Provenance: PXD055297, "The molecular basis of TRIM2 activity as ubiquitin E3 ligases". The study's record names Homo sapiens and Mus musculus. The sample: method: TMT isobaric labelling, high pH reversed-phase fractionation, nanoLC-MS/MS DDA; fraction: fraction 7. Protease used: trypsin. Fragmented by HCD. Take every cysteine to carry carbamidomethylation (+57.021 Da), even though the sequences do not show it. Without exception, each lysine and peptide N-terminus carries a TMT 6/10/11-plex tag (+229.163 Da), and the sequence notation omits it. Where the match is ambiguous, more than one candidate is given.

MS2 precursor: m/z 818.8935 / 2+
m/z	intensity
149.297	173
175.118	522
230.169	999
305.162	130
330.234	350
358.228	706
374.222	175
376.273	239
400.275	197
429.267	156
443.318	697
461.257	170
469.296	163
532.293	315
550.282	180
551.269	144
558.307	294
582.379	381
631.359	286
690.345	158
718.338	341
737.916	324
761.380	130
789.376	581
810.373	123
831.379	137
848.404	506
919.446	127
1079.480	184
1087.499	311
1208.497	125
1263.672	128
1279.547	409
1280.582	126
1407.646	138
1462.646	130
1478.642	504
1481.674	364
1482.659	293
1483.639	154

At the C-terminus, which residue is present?
Arginine, written R.

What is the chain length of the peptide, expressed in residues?
It contains 13 residues.

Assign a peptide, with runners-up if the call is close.
#1 QAECAPGSGPMFR (confident)

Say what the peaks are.
175.118 → y1
550.282 → y4
848.404 → y8
919.446 → y9
1079.480 → y10
1208.497 → y11
1279.547 → y12
358.228 → b1
429.267 → b2
558.307 → b3
718.338 → b4
789.376 → b5
1087.499 → b9
1462.646 → b12
305.162 → y2-17
831.379 → y8-17
330.234 → a1
690.345 → a4
761.380 → a5
810.373 → parent-17(2+)
230.169 → tag ion